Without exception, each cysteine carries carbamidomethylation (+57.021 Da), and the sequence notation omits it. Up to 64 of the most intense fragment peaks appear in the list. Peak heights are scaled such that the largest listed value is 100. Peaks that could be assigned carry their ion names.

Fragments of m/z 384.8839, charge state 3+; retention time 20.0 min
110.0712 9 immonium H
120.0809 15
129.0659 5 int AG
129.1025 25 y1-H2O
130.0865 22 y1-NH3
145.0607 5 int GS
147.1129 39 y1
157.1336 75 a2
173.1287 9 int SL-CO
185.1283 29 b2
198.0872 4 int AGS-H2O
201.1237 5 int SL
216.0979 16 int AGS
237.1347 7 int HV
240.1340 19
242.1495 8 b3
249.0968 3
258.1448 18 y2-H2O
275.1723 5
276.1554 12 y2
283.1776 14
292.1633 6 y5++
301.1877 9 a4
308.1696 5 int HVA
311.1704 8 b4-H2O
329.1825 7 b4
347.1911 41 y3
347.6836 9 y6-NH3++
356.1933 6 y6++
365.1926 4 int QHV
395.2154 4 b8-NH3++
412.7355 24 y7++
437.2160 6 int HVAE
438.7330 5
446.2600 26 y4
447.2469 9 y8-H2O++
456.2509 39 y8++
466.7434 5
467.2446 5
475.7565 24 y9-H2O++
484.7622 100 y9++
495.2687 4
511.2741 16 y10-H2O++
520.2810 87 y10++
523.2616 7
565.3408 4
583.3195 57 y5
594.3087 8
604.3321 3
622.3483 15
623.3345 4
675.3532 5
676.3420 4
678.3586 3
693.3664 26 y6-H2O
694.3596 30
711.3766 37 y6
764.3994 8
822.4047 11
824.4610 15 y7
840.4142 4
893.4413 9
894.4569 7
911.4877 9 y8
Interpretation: LAGSLQHVAEK (prob. 99%)
Chemical formula: C50H85N15O16 | Monoisotopic mass: 1151.6299 Da | Precursor mass error: -0.0 ppm | Intensity explained: 81% | Bond coverage: 10 of 10 | Observed mass: 1151.630 Da | Order not shown by the fragments: none

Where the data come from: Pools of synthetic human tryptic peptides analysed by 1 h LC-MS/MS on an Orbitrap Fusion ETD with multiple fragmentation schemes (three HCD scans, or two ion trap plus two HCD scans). Recorded for this sample: run type: standard. Fragmentation: HCD. No biological sample was used; the peptides were synthesised.